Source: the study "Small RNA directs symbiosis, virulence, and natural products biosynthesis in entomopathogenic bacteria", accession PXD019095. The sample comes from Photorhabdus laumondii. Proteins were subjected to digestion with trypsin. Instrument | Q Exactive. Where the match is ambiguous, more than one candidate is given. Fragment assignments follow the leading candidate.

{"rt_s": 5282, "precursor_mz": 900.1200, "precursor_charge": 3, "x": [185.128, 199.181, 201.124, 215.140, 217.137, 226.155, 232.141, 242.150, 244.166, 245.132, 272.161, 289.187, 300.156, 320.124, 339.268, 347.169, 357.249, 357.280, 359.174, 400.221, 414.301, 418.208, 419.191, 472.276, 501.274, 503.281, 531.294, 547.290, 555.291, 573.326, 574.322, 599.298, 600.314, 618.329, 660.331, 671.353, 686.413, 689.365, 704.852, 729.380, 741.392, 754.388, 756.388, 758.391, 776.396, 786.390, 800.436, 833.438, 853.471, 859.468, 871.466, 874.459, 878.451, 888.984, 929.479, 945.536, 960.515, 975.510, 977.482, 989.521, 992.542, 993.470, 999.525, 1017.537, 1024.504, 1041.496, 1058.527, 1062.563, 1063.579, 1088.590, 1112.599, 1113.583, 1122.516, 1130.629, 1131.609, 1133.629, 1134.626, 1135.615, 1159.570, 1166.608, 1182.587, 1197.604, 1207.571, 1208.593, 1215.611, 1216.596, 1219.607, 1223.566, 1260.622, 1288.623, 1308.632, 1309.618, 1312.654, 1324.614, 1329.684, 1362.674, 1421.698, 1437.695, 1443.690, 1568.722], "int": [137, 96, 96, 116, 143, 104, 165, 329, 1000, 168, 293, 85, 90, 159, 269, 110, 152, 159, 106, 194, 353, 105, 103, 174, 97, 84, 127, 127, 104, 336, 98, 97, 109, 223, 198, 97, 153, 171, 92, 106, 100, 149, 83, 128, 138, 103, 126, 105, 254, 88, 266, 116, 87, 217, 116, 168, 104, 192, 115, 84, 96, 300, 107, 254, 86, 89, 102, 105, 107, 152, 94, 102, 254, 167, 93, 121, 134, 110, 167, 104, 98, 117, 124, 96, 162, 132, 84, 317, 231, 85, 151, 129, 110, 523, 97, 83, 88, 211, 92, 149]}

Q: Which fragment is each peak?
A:
y2: 244.17
y3: 357.25
y4: 472.28
y5: 573.33
y6: 686.41
y7: 833.44
y8: 993.47
y9: 1122.52
y10: 1223.57
y11: 1324.61
y12: 1437.70
y13: 1568.72
b3: 272.16
b4: 400.22
b5: 547.29
b6: 618.33
b7: 689.37
b8: 776.40
b10: 960.52
b11: 1017.54
b12: 1130.63
y2-H2O: 226.16
y8-CH4SO: 929.48
y9-CH4SO: 1058.53
y10-CH4SO: 1159.57
y11-CH4SO: 1260.62
b6-H2O: 600.31
b7-H2O: 671.35
b8-H2O: 758.39
b9-H2O: 871.47
b11-H2O: 999.53
b12-H2O: 1112.60
b12-NH3: 1113.58
AL internal: 185.13
SI internal: 201.12
IT internal: 215.14
LM-CO internal: 217.14
LQ internal: 242.15
LM internal: 245.13
QFA internal: 347.17
QFAA internal: 418.21
y5 13C: 574.32

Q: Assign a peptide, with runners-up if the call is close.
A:
#1 SALQFAASIAGLMITTEC[+57.0215]M[+15.9949]ITDLPK: 99%

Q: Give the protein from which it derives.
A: Chaperonin GroEL (groEL, Q7MAZ7), residues 502 to 526.

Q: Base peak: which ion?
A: m/z 244.166 = y2; the last 2 residues (PK), charge 1+.

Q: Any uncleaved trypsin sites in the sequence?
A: None were missed.

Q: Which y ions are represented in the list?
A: y2, y3, y4, y5, y6, y7, y8, y9, y10, y11, y12 and y13.